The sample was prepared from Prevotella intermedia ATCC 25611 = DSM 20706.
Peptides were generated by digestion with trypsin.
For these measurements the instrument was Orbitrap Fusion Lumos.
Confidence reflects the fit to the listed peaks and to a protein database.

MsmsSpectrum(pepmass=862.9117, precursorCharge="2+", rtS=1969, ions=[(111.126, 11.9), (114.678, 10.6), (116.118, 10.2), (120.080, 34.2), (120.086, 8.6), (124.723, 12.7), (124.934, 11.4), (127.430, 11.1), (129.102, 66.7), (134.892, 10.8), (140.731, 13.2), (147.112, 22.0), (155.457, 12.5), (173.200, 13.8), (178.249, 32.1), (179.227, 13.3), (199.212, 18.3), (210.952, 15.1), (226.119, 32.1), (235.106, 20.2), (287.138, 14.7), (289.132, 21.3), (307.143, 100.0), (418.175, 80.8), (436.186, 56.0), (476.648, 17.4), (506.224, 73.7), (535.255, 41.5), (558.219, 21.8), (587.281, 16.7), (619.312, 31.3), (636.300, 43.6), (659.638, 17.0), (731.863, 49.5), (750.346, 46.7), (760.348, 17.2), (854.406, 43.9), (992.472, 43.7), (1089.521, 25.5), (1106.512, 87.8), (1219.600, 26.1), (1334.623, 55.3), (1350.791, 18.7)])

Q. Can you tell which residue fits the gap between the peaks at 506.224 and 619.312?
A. Between the peaks lies a gap of 113.088, matching leucine or isoleucine (L/I), for which the residue mass is 113.084.

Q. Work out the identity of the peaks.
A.
147.112  y1
307.143  y2
436.186  y3
535.255  y4
636.300  y5
750.346  y6
992.472  y8
1106.512  y9
1219.600  y10
1334.623  y11
731.863  y12++
506.224  b4
619.312  b5
1089.521  b9
129.102  y1-H2O
289.132  y2-H2O
418.175  y3-H2O
587.281  b10-NH3++
235.106  a2
854.406  p-NH3++
120.080  immonium F

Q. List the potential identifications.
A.
* FDKDLNELNTVEC[Carbamidomethyl]K (99%)